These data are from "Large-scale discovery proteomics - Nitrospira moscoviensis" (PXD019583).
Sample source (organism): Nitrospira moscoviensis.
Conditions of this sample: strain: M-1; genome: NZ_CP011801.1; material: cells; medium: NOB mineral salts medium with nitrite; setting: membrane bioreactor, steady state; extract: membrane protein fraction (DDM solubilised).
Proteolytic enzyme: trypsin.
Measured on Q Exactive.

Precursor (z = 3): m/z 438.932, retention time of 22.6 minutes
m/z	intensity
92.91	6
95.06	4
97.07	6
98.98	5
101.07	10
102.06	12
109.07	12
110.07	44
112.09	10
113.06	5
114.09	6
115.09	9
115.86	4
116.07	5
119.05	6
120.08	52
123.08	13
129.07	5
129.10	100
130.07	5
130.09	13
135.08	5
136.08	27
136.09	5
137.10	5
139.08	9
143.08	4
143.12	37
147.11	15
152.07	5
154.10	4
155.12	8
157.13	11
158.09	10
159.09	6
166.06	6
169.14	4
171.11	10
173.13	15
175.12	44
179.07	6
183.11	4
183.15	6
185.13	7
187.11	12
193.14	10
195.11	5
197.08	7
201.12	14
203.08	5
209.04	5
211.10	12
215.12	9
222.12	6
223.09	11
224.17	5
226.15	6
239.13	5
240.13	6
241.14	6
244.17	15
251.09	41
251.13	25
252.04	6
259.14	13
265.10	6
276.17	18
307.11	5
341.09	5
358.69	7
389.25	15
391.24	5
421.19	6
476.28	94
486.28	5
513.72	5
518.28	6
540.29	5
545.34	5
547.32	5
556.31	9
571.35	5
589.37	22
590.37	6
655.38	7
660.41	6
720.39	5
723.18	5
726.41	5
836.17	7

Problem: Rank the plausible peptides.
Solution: GIKIDQALSLTR
Certainty: near certain
Also possible: none close

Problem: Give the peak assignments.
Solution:
175.12	y(1)
276.17	y(2)
389.25	y(3)
476.28	y(4)
589.37	y(5)
660.41	y(6)
171.11	b(2)
655.38	b(6)
726.41	b(7)
158.09	y(1)-NH3
259.14	y(2)-NH3
571.35	y(5)-H2O
143.12	a(2)
101.07	imm. Q
112.09	imm. R-NH3

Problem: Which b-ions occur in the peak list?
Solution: b2, b6 and b7.

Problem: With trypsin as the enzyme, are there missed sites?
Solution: Cleavage was missed after K3, for a total of 1.